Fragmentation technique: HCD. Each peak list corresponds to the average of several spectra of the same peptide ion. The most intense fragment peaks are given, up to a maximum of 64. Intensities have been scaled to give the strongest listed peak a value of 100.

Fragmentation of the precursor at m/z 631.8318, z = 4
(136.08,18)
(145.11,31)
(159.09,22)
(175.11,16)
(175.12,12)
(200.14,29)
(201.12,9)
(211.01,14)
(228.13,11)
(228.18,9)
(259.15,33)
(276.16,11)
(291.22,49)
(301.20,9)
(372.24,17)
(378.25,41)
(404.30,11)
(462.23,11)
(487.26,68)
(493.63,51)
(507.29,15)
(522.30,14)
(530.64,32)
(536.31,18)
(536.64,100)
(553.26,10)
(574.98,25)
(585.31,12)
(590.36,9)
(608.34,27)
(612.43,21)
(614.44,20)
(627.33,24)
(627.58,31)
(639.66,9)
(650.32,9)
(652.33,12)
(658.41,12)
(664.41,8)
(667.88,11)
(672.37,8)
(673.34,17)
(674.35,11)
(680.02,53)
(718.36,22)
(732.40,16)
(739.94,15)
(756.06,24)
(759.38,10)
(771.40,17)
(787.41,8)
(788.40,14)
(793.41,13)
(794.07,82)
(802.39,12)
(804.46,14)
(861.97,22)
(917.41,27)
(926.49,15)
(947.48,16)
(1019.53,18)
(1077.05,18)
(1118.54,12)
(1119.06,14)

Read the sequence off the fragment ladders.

Precursor m/z = 631.8318, charge = 4+, neutral mass = 2523.298 Da.

Here is the y series, read from the C-terminus and starting from water plus a proton (19.018):
y1 291.22: +272.20 = K(+144.10)
y2 378.25: +87.03 = S
y3 507.29: +129.04 = E
y4 608.34: +101.05 = T
y5 771.40: +163.06 = Y
What is left from the last y ion to MH+: 1752.91 = an unread stretch

For the b series, read from the N-terminus and start from a proton (1.007):
b1 259.15: +258.14 = N with the terminal +144.10
b2 372.24: +113.09 = L/I
b3 487.26: +115.02 = D
b4 673.34: +186.08 = W
b5 802.39: +129.05 = E
b6 917.41: +115.02 = D

Joining the ladders at b 917.41 and y 771.40: 836.50 = an unread stretch

The steps fix [iTRAQ4plex]-NLDWED<836.50>YTESK[iTRAQ4plex], where a mass stands for residues that they leave open. Any L could be I.

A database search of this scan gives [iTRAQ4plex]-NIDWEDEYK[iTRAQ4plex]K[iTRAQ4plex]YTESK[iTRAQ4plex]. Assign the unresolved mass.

836.50: EYK[iTRAQ4plex]K[iTRAQ4plex], 836.500 by calculation
The whole peptide comes to 2523.298 Da, against 2523.298 measured.

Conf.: very strong
What each peak is:
536.64  y9+++
487.26  b3
680.02  y12+++
493.63  y8+++
291.22  y1
378.25  y2
259.15  b1
145.11  whole tag
627.58  p-NH3++++
917.41  b6
608.34  y4
574.98  y10+++
627.33  p-H2O++++
756.06  y14+++
718.36  y13+++
861.97  y10++
159.09  W immonium
1019.53  y12++
136.08  Y immonium
1077.05  y13++
771.40  y5
372.24  b2
673.34  b4
507.29  y3
926.49  y11++
739.94  y8++
522.30  y6++
804.46  y9++
802.39  b5
658.41  y7++
585.31  b10+++
674.35  b4 13C
639.66  b11+++